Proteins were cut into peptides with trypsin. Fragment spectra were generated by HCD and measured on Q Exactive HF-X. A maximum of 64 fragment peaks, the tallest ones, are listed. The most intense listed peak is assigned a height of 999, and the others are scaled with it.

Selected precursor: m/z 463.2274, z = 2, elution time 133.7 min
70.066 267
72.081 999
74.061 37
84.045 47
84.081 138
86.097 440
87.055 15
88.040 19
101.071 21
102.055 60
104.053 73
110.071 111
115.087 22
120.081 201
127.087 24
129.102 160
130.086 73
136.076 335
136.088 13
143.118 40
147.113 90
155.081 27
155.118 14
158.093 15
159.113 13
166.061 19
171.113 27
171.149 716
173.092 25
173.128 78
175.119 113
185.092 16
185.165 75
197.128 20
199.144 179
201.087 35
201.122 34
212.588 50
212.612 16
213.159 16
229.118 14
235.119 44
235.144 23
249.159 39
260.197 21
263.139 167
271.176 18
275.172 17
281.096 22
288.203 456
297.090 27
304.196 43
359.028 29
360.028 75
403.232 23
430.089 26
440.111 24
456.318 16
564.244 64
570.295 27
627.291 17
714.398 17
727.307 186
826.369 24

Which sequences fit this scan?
{"VVYC[+58.0055]DIR": "confident"}

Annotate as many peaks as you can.
y1 (175.119), y2 (288.203), y3 (403.232), y4 (564.244), y5 (727.307), y6 (826.369), b2 (199.144), y1-NH3 (158.093), y2-NH3 (271.176), a2 (171.149), internal DI-CO (201.122), internal DI (229.118), internal VY-CO (235.144), internal VY (263.139), internal YC[+58.0055]D (440.111), imm. V (72.081), imm. L/I (86.097), imm. D (88.040), imm. Y (136.076)

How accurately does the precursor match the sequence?
m/z (calc) = 463.2260; error = +3.0 ppm.

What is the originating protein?
Contactin-associated protein 1 (Cntnap1, O54991, Mus musculus), residues 613 to 619; number of other genes with the same peptide: 1.

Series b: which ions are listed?
b2.

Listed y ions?
y1, y2, y3, y4, y5 and y6.